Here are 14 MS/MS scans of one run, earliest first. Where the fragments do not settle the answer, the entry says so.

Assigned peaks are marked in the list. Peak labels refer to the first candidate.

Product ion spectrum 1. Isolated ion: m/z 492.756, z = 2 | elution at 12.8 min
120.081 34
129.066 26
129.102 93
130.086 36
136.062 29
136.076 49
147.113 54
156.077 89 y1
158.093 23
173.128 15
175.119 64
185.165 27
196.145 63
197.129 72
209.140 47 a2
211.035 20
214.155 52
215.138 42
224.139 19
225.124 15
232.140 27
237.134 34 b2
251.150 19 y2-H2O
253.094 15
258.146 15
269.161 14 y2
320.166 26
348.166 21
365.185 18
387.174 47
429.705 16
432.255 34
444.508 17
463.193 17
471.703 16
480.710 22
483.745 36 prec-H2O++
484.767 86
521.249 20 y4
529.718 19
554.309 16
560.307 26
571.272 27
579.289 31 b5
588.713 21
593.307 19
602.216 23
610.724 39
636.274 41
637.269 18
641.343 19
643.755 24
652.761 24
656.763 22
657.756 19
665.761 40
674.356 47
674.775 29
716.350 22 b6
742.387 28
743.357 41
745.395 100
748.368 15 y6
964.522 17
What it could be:
1. HVNIDHLH | about even, 60%
Observed mass: 983.497 Da

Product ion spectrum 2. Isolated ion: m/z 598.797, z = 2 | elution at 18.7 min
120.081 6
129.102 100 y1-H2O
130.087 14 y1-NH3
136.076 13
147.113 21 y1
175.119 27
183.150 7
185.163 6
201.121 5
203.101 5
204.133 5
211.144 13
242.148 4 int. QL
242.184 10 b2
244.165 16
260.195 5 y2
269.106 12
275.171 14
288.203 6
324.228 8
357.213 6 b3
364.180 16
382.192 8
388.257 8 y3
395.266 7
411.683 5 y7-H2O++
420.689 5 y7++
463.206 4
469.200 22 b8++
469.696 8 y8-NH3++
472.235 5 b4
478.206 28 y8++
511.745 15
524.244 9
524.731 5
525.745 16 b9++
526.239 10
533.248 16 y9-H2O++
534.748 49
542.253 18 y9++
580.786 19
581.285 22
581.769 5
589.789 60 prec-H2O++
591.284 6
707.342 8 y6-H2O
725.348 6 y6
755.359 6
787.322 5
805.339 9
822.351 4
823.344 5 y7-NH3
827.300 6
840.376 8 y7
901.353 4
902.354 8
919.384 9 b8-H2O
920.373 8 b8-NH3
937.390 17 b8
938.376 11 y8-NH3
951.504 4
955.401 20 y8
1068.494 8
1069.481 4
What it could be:
1. LKDDEVAQLK plus a calcium ion in place of two protons (+37.947 Da), site not determined | highly likely, 90%
Observed mass: 1195.579 Da

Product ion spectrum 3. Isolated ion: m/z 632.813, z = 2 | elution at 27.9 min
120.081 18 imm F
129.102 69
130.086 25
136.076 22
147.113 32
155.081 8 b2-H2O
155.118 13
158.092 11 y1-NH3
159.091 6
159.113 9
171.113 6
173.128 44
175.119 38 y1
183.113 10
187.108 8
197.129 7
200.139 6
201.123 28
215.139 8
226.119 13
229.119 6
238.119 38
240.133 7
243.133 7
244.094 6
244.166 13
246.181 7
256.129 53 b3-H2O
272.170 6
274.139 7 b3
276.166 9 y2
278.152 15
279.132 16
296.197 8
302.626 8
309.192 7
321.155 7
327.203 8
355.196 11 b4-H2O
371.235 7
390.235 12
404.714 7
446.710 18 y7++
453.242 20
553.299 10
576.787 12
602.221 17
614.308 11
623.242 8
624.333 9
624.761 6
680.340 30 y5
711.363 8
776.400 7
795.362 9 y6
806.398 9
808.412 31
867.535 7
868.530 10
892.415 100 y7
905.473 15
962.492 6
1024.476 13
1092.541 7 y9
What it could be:
1. ATTVPDFQETR | almost certain, 99%
Chemical formula: C54H85N15O20 | Bonds covered: 7 of 10 | Observed mass: 1263.611 Da

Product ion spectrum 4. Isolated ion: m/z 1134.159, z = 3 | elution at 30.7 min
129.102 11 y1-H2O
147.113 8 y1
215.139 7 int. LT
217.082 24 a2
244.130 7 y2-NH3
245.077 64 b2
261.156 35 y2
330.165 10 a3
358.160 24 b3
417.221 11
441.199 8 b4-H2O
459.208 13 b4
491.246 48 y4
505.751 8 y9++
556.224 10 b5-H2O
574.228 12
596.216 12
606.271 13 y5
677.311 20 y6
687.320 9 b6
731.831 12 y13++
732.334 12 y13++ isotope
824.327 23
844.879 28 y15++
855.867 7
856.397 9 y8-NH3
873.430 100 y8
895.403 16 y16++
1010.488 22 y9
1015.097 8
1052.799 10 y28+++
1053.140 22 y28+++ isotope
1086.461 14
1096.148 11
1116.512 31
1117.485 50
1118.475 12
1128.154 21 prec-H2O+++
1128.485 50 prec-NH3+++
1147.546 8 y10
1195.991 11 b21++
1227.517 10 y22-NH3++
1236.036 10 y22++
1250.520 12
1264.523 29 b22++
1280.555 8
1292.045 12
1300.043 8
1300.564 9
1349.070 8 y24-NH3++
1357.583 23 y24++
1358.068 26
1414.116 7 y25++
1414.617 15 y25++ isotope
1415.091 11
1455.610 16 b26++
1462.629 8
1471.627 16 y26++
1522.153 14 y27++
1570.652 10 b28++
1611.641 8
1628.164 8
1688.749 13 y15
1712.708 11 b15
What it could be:
1. DELTDLDQSNVTEETPEGEEHHPVADTENK, carrying a sodium ion in place of a proton (+21.982 Da) at an undetermined site | highly likely, 90%
Observed mass: 3399.455 Da

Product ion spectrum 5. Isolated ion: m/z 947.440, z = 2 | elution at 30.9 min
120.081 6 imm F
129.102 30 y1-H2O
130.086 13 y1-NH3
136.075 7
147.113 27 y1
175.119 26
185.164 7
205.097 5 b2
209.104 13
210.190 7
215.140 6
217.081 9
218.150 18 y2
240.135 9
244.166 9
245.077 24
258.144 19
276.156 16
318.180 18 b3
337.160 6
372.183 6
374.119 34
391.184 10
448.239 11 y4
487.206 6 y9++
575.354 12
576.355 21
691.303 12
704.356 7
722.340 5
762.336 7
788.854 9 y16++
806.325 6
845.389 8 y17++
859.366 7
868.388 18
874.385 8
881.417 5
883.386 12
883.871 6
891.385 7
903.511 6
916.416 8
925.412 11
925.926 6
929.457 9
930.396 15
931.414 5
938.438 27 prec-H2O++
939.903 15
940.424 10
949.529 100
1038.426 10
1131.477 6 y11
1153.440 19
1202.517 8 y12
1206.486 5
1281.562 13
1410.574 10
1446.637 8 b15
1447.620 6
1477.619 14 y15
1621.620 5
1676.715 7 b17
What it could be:
1. FGIVTSSAGTGTTEDTEAK, carrying a sodium ion in place of a proton (+21.982 Da) at an undetermined site | highly likely, 90%
Observed mass: 1892.865 Da

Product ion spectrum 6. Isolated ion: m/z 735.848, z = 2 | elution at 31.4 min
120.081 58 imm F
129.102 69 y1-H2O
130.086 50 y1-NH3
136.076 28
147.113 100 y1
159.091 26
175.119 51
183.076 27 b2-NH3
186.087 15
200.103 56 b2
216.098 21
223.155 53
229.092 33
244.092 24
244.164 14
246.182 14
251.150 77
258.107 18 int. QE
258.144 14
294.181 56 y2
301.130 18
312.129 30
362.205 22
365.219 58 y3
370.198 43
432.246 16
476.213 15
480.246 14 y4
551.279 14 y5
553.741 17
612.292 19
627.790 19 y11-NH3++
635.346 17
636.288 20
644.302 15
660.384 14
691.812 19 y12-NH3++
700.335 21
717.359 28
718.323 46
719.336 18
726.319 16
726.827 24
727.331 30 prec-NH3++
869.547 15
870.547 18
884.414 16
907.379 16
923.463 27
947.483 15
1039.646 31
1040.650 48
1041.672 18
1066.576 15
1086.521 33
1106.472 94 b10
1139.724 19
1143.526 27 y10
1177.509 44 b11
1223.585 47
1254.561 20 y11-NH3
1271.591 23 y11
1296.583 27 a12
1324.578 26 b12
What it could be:
1. AQQEQELAADAFK with a sodium ion in place of a proton (+21.982 Da); the site is not settled | highly likely, 90%
Observed mass: 1469.681 Da

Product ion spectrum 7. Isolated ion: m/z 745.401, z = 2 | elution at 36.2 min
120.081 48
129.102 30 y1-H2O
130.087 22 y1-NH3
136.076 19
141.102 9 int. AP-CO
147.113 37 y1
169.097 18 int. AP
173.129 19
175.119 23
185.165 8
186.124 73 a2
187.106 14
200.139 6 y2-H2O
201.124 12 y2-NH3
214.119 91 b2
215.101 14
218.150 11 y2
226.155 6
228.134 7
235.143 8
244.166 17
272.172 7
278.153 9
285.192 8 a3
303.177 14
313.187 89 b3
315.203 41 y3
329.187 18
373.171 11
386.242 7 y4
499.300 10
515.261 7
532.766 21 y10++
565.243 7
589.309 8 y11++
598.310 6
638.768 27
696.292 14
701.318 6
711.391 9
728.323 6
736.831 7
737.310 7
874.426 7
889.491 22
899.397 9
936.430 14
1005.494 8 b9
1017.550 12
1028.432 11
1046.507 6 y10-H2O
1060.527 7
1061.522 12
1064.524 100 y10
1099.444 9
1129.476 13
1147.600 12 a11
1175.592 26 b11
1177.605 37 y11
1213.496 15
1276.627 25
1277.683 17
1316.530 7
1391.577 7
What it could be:
1. NVVLPTETEVAPAK with a sodium ion in place of a proton (+21.982 Da) (unlocalised) | highly likely, 90%
Observed mass: 1488.787 Da

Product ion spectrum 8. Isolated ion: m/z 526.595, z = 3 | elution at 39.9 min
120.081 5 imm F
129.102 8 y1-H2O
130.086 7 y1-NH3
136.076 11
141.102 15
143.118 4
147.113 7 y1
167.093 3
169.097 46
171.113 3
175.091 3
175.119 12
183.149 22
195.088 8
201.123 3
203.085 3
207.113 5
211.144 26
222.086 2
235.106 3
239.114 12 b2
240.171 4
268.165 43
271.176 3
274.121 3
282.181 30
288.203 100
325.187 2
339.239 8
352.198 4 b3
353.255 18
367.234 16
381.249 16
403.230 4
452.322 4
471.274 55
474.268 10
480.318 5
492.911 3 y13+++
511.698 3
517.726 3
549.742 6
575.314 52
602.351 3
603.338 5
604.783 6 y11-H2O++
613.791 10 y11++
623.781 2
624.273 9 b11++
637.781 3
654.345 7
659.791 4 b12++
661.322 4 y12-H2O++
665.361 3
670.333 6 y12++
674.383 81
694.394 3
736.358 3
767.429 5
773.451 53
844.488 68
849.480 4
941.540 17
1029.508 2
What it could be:
1. THLPGFVEQAEALK, carrying a calcium ion in place of two protons (+37.947 Da) at an undetermined site | less likely, 25%
Observed mass: 1576.763 Da

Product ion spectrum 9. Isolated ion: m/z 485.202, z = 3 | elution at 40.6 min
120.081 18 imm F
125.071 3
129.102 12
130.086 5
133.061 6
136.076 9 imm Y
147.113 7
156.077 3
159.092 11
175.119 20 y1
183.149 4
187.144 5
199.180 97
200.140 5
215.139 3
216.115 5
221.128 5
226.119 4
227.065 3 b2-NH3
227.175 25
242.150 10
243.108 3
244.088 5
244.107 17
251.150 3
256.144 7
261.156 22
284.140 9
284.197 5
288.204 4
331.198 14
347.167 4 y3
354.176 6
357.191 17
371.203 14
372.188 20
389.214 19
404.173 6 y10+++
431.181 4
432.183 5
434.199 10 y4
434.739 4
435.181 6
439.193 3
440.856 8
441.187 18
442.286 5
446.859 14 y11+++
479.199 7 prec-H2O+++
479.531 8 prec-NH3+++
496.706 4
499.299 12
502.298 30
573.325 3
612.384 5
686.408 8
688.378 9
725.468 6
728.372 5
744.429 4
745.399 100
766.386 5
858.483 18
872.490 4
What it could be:
1. DQYSVIFESGDR and a calcium ion in place of two protons (+37.947 Da), position not fixed by the fragments | about even, 40%
Observed mass: 1452.584 Da

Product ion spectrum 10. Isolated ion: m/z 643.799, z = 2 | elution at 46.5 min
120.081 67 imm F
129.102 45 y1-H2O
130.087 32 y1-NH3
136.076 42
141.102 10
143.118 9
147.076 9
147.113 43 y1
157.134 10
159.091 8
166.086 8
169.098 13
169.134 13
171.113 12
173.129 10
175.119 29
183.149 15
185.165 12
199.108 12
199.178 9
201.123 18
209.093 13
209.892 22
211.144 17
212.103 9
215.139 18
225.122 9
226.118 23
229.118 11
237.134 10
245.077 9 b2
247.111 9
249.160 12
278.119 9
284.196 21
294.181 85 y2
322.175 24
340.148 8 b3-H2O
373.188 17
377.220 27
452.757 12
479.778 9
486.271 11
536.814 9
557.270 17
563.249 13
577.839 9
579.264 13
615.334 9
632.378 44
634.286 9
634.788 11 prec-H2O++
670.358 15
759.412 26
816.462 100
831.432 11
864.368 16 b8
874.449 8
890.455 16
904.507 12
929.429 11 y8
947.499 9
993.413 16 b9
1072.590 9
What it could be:
1. EDIANLADEFK and a sodium ion in place of a proton (+21.982 Da), position not fixed by the fragments | highly likely, 90%
Observed mass: 1285.583 Da

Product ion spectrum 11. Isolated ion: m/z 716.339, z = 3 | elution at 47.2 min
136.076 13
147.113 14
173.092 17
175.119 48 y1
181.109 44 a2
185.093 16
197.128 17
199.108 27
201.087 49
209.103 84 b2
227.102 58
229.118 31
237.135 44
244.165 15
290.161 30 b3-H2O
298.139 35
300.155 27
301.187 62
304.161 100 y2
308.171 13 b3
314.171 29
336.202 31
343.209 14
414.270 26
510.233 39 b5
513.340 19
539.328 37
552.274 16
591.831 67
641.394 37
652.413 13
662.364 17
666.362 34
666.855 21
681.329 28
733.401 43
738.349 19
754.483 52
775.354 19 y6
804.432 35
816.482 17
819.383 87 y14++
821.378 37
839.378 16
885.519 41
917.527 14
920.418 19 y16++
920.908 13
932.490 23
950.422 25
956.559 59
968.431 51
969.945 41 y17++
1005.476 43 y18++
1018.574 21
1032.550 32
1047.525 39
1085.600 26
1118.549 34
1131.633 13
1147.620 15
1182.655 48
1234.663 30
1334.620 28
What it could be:
1. HAVSDPSILDSLDLNEDER and a sodium ion in place of a proton (+21.982 Da), position not fixed by the fragments | about even, 40%
Observed mass: 2145.995 Da

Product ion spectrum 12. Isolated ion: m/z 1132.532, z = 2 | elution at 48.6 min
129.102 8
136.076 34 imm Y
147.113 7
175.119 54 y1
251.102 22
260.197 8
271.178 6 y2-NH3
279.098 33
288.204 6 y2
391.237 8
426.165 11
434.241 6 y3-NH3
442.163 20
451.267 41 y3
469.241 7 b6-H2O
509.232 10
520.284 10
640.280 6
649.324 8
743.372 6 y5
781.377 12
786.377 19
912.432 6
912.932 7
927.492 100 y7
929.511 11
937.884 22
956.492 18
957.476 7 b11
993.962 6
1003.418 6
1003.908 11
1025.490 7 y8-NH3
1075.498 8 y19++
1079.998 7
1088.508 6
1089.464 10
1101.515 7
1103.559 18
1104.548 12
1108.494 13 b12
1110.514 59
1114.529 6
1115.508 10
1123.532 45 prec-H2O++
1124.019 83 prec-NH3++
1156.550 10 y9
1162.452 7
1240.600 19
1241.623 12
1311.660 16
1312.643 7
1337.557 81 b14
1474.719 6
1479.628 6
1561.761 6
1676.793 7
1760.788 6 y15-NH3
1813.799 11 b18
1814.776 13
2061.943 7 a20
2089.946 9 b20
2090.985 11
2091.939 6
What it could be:
1. GGTLGTPQTGSENDALYEYLR with a sodium ion in place of a proton (+21.982 Da) (unlocalised) | about even, 40%
Observed mass: 2263.049 Da

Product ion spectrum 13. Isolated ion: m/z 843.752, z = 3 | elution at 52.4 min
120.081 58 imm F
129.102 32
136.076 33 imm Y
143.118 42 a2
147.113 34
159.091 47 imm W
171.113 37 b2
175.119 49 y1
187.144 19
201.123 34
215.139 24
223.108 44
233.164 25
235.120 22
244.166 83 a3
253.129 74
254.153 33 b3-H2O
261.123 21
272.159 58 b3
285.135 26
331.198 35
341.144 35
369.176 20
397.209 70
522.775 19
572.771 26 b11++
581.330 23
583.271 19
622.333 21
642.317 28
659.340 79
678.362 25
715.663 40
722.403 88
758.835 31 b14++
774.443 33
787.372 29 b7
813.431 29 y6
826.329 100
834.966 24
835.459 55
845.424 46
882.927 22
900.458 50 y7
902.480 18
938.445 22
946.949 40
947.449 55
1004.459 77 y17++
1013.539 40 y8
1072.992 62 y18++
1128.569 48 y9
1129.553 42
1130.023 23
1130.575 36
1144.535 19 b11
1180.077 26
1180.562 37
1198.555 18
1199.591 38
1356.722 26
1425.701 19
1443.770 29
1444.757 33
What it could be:
1. AVTLHDQGTAQWADLSSQFYLR + a sodium ion in place of a proton (+21.982 Da) (site open) | highly likely, 90%
Observed mass: 2528.234 Da

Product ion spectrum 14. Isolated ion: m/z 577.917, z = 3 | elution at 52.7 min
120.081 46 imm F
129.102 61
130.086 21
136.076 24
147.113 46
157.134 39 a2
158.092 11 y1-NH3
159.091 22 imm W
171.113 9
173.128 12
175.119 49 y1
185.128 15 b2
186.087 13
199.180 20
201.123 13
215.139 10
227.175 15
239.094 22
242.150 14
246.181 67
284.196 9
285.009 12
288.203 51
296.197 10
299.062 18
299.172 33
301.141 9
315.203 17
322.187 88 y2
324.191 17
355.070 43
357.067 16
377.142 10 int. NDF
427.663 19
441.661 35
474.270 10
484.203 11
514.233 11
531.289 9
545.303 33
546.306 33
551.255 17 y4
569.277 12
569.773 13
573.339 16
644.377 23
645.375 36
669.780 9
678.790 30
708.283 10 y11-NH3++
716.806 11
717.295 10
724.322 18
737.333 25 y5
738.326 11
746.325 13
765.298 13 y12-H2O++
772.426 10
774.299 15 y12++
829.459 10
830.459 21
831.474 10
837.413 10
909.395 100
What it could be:
1. ALDQASEEIWNDFR with a calcium ion in place of two protons (+37.947 Da) (unlocalised) | about even, 40%
Observed mass: 1730.729 Da

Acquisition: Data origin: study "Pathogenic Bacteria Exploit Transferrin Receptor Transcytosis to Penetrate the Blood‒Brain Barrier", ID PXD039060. The sample derives from Homo sapiens. The digestion used trypsin. Peptides were fragmented with HCD and the spectra were recorded on Q Exactive HF.